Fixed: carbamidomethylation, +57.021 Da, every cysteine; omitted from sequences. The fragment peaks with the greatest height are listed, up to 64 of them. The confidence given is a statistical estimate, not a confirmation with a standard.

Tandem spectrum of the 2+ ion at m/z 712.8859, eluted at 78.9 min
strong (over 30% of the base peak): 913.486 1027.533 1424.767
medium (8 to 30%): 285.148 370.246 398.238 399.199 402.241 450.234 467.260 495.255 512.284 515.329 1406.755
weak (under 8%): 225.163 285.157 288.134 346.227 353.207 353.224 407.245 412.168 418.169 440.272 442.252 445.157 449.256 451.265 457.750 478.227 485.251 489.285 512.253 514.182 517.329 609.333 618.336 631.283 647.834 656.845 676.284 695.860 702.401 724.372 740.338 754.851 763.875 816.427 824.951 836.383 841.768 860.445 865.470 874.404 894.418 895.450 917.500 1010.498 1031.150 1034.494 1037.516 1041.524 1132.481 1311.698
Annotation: {"402.241": "y4", "515.329": "y5 +I", "816.427": "y7 +DW", "913.486": "y8 +P", "1027.533": "y9 +N", "1311.698": "y12 +GNI", "285.157": "b3 +IGN", "398.238": "b4 +I", "512.284": "b5 +N", "609.333": "b6 +P", "724.372": "b7 +D", "1010.498": "y9-NH3", "647.834": "y12-NH3++", "495.255": "b5-NH3", "370.246": "a4", "1424.767": "precursor", "399.199": "int(GNIN)", "512.253": "int(PDWI)"}
Matches:
1. IGNINPDWIGGIR, 0.99
Chemical formula: C64H101N19O18 | Share of listed intensity explained: 62% | Cleavages seen: 8 of 12 | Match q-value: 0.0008 | From protein: SusC-like TonB-dependent receptor (Fjoh_0403, A5FMY7) | Precursor neutral mass: 1423.757 Da | Order not shown by the fragments: G2-N3, G10-R13

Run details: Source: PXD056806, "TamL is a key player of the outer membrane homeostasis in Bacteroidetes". Species of origin: Flavobacterium johnsoniae. Outer membrane or OMV proteins digested by FASP with trypsin; nanoLC (C18 Aurora 25 cm, 60 min gradient) on timsTOF Pro with DDA-PASEF. The sample: medium: CYE medium. Protease for the digest: trypsin. The mass spectrometer was timsTOF Pro.